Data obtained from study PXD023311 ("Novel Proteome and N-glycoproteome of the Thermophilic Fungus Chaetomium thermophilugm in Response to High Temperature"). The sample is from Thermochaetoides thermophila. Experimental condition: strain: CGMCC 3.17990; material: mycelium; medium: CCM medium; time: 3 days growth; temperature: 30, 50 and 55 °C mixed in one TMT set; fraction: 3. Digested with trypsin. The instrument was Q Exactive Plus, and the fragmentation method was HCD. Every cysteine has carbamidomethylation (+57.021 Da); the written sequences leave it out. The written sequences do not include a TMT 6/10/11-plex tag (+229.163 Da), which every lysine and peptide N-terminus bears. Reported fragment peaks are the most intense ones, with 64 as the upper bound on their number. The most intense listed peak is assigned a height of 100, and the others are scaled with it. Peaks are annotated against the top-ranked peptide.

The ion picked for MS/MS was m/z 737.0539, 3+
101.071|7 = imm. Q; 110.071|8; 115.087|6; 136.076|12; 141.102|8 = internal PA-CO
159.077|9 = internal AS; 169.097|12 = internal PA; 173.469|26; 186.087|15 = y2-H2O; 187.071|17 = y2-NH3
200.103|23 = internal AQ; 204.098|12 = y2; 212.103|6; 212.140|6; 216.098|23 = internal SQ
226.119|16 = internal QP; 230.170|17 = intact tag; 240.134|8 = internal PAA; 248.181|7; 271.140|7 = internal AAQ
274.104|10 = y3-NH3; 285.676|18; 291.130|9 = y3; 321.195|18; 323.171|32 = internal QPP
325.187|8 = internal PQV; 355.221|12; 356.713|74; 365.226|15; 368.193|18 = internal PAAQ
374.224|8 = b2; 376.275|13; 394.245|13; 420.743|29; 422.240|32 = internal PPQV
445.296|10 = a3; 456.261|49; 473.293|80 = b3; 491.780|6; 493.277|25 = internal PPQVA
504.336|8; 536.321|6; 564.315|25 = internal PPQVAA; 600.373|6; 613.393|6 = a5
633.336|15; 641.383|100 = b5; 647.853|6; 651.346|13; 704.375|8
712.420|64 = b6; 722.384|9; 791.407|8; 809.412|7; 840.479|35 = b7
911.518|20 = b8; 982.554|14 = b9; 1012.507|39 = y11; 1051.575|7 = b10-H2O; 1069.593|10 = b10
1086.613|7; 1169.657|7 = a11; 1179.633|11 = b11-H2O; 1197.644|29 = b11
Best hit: GSVPAAQAASQPPQVAASASQG [very high, 99%]
PTMs: only the fixed ones | Backbone bonds with an ion: 11 of 21 | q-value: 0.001 | Protein: 5'-3' exoribonuclease 1 (CTHT_0028500, G0S7R0) | Position in protein: 1440-1461 | Taxon: Chaetomium thermophilum | Observed mass: 2208.140 Da